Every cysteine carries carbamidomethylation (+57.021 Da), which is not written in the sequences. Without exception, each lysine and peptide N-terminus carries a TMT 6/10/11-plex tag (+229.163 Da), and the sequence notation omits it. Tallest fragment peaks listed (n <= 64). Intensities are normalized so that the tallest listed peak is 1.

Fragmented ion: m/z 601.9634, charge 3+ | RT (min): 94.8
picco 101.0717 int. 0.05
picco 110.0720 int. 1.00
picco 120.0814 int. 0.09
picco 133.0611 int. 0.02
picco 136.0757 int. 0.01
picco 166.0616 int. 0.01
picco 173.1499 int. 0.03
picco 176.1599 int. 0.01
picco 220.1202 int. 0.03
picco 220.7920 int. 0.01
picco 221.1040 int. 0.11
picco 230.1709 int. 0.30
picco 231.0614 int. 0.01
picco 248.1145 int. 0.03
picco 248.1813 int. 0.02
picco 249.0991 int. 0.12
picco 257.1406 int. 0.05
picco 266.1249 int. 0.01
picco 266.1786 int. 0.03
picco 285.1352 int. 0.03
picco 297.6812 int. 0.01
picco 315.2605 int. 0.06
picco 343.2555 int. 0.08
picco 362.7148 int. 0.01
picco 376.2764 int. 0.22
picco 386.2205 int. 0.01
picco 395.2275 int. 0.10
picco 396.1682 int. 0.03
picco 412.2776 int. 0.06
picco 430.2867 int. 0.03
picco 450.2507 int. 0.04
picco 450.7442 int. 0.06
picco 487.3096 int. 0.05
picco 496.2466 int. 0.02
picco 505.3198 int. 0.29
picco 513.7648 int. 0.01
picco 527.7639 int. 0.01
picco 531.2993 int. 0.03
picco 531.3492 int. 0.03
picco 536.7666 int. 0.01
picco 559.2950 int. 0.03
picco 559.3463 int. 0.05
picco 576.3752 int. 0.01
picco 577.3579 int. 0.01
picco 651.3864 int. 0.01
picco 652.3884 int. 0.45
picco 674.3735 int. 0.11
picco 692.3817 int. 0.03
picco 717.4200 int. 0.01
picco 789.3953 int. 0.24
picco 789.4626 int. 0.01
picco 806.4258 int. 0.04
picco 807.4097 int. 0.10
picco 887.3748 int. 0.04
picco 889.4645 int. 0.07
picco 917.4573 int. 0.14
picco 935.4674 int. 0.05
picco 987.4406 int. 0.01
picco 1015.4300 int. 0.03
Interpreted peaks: 101.0717: Q immonium, 110.0720: H immonium, 120.0814: F immonium, 230.1709: whole tag, 231.0614: int(DD), 257.1406: int(HF-CO), 266.1249: int(QH), 285.1352: int(HF), 315.2605: a1, 343.2555: b1, 376.2764: y1, 386.2205: y4-H2O²⁺, 395.2275: y4²⁺, 412.2776: b2-H3PO4, 450.2507: y5-H2O²⁺, 450.7442: y5-NH3²⁺, 487.3096: y2-H2O, 505.3198: y2, 527.7639: b7-H3PO4²⁺, 559.3463: b3-H3PO4, 652.3884: y3, 674.3735: b4-H3PO4, 789.3953: b5-H3PO4, 887.3748: b5, 917.4573: b6-H3PO4, 987.4406: a6, 1015.4300: b6
Best candidate: IS(ph)FDDQHFEK (99%)
Mods: phosphorylation on S2; Calculated mass: 1802.8646 Da; Precursor error: +2.1 ppm; Matched intensity: 79%; Bond coverage: 6 of 9; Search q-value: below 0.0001; Protein's organism: Mus musculus

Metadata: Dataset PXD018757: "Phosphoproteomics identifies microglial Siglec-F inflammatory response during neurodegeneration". Taxon: Mus musculus. Sample conditions: method: TMT labelled, phosphopeptide enrichment, LC-MS/MS. Digest: trypsin. The technique used to fragment the peptides was HCD.